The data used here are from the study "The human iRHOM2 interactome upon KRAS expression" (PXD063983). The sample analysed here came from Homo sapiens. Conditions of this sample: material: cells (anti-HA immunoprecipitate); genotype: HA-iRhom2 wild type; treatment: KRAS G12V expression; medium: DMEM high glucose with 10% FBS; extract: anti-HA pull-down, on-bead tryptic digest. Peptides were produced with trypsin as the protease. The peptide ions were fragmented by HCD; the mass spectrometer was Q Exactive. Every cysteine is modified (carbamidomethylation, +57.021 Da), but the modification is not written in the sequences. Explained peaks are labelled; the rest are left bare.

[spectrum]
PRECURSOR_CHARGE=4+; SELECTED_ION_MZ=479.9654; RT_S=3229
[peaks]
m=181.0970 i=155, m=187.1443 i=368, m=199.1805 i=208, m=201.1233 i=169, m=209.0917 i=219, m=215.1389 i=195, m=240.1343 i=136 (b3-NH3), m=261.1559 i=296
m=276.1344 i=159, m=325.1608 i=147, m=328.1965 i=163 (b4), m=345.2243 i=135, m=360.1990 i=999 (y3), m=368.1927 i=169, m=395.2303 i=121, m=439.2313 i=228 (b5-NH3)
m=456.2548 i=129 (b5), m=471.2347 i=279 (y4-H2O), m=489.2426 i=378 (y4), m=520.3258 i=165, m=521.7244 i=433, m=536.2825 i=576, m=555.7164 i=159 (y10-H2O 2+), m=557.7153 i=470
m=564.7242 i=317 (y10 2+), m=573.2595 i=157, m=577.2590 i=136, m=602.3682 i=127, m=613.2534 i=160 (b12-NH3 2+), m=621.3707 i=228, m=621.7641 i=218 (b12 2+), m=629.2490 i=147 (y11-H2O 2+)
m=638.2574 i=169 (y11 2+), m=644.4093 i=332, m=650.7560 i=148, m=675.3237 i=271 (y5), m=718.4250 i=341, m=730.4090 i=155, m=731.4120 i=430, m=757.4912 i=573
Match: KGAAQWFGVSGDWEGQR with a calcium ion in place of two protons (+37.947 Da); the site is not settled 40%
Neutral mass: 1915.832 Da